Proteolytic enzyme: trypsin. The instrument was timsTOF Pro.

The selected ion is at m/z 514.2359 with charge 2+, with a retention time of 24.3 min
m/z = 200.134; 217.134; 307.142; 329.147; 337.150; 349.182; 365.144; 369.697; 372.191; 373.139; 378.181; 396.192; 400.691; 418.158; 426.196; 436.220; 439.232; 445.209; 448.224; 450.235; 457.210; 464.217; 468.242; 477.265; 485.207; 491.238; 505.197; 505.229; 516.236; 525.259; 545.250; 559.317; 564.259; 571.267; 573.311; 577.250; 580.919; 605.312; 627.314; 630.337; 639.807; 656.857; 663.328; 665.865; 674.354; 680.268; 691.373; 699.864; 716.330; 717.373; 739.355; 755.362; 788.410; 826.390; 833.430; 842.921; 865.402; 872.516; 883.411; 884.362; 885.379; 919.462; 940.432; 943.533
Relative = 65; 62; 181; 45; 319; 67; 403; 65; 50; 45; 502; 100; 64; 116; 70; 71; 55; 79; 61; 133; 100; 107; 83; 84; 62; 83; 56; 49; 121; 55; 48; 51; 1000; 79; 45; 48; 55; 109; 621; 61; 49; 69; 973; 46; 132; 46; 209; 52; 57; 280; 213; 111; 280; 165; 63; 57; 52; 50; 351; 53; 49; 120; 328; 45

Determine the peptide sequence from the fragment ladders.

The precursor at m/z 514.2359, charge 2+, has a neutral mass of 1026.457 Da.

The y series goes from the C-terminus, and its starting value is water plus a proton (19.018):
y2 307.142: +288.124 = possibly C(+57.02) + K (order not shown)
y3 378.181: +71.039 = A
y4 564.259: +186.078 = W
y5 663.328: +99.069 = V
y6 826.390: +163.062 = Y
y7 883.411: +57.021 = G
y8 940.432: +57.021 = G
Last y ion to whole peptide (MH+): 87.03 = S

With a proton (1.007) as the starting point, the b ladder from the N-terminus reads:
b ion 365.144: +364.137 = an unread stretch
b ion 464.217: +99.073 = V

These steps get as far as SGGYVWA(288.124 Da), leaving the gaps open.

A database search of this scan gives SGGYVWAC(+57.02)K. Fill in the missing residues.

The gap of 288.124 is C(+57.02)K, calculated 288.126.
Whole peptide: calculated 1026.459 Da, measured 1026.457.

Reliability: firm
Identified fragments: 307.142: y2, 378.181: y3, 564.259: y4, 663.328: y5, 826.390: y6, 883.411: y7, 940.432: y8, 365.144: b4, 464.217: b5, 337.150: a4, 436.220: a5, 505.229: prec-H2O^2